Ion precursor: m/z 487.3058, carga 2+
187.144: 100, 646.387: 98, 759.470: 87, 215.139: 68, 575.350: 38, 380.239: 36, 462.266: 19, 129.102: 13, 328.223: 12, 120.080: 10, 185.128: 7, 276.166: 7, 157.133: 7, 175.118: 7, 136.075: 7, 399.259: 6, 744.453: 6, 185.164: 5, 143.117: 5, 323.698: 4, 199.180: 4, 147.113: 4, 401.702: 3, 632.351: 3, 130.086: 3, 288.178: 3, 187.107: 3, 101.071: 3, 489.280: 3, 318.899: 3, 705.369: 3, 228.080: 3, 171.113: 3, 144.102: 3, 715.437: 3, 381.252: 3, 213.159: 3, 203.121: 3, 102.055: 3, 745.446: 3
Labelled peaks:
175.118,y1+ +R
276.166,y2+ +T
462.266,y3+ +K[Carboxymethyl]
575.350,y4+ +L
288.178,y4++
646.387,y5+ +A
323.698,y5++
759.470,y6+ +I
380.239,y6++
215.139,b2+ +TL
328.223,b3+ +I
399.259,b4+ +A
381.252,b4-H2O+
187.144,a2+
157.133,internal IA-CO
185.128,internal IA
Ranked matches:
1. TLIALK[Carboxymethyl]TR (prob. 75%)
2. anything else (prob. 25%)

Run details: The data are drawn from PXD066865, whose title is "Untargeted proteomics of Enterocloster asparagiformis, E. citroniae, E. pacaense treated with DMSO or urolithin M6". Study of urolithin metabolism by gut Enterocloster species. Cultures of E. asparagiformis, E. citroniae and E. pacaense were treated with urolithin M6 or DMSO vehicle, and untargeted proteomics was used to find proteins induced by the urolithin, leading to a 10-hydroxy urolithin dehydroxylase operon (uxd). Recorded for this sample: material: cell lysate; treatment: vehicle (DMSO); time: 4 h. Proteolytic enzyme: trypsin. Spectra from Orbitrap Fusion.